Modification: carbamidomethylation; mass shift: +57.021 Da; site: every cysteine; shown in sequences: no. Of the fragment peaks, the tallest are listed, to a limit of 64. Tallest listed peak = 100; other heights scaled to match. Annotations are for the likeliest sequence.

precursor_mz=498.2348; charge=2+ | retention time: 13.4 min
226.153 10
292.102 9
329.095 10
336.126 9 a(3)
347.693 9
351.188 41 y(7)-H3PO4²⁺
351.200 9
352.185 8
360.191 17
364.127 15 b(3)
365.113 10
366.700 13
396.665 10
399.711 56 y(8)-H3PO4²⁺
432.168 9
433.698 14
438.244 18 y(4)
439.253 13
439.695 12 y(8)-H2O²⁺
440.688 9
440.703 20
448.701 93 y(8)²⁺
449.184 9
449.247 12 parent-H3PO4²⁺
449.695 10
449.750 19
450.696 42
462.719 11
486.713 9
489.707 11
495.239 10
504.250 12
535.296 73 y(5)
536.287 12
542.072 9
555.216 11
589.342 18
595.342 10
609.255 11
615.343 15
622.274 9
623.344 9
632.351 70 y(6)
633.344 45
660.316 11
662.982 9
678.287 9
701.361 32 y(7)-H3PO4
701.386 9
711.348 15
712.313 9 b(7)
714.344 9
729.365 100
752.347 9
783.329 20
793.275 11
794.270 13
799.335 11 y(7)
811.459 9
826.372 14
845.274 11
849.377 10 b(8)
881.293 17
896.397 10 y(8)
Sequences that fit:
  VPS(ph)PPPGHK	99%
Formula: C42H67N12O14P
Theoretical neutral mass: 994.4637 Da
Precursor error: -8.7 ppm
Cleavages seen: 7 of 8
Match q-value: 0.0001
Organism: Homo sapiens
Order not shown by the fragments: P6-G7

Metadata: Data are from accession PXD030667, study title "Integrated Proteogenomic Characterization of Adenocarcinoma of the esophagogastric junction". Organism(s): Homo sapiens. Protein digestion was performed with trypsin. Acquisition was done on autoflex.